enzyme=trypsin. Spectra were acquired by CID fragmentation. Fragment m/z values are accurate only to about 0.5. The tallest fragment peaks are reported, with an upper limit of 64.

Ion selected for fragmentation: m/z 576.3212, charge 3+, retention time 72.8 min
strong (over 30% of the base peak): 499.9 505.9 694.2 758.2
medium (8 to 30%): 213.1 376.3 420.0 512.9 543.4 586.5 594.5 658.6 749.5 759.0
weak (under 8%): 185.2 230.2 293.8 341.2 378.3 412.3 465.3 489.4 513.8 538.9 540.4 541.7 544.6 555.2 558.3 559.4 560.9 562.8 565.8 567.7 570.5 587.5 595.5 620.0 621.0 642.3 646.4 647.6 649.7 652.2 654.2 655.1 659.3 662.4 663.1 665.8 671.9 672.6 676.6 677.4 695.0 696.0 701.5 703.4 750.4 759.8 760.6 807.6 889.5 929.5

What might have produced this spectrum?
1. LVQAQYWHDPIK(tmt) [0.99]

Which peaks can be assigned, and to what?
376.3 → y1 +K(tmt)
489.4 → y2 +I
586.5 → y3 +P
701.5 → y4 +D
420.0 → y5++ +H
512.9 → y6++ +W
594.5 → y7++ +Y
658.6 → y8++ +Q
694.2 → y9++ +A
758.2 → y10++ +Q
505.9 → y10+++
807.6 → y11++ +V
213.1 → b2 +LV
341.2 → b3 +Q
412.3 → b4 +A
540.4 → b5 +Q
703.4 → b6 +Y
889.5 → b7 +W
185.2 → a2
499.9 → y10-H2O+++ or y10-NH3+++
587.5 → y3 M+1

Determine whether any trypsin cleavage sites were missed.
Count: 0.

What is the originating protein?
Palmitoyl-protein thioesterase 1 (Ppt1, O88531), residues 180 to 191.

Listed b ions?
b2, b3, b4, b5, b6 and b7.

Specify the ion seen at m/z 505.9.
m/z 505.9 corresponds to y10+++, i.e. the last 10 residues (QAQYWHDPIK), charge 3+.